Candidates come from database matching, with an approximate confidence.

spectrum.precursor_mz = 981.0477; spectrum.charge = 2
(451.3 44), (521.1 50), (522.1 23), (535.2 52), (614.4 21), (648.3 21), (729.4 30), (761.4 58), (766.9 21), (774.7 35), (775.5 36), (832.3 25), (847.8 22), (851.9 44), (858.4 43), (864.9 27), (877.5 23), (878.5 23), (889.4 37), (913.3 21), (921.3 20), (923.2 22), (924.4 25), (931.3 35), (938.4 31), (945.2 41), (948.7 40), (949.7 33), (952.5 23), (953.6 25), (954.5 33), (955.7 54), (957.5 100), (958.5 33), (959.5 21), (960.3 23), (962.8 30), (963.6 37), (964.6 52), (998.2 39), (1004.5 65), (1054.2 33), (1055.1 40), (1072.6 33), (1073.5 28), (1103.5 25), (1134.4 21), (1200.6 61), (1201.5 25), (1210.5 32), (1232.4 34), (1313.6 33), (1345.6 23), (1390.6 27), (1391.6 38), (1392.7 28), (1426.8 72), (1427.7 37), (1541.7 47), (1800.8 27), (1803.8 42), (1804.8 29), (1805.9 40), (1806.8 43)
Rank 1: (+304.21)-DDLIQDVEIQIISR [firm, 99%]
Molecular formula: C79[13C]7H146N20[15N]2O29 | Calculated monoisotopic mass: 1960.0802 Da | Precursor error: +0.3 ppm | Backbone bonds with an ion: 9 of 13 | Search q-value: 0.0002 | From protein: Glutathione S-transferase C-terminal domain-containing protein (GSTCD, Q8NEC7) | Residues: 65-78 | Measured neutral mass: 1960.081 Da
Annotation:
957.5,y8
1426.8,y12
1004.5,b6
1200.6,y10
761.4,b4
535.2,b2
1541.7,y13
858.4,y7
889.4,b5
1427.7,y12 iso1
958.5,y8 iso1
1072.6,y9
1313.6,y11
729.4,y6
1073.5,y9 iso1
1201.5,y10 iso1
1103.5,b7
1345.6,b9
648.3,b3

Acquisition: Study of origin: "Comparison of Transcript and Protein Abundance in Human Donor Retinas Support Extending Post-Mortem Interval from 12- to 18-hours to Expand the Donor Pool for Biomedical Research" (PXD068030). The sample material stems from Homo sapiens. The sample: material: retina (macular punch inferior to fovea); mixed in multiplex: post-mortem interval 12 h and 18 h, 7 donors; fraction: high pH fraction 21% acetonitrile. Digestion protease: trypsin. Data were collected with CID fragmentation on Orbitrap Eclipse. Fragment masses are of low resolution, good to about 0.5 m/z.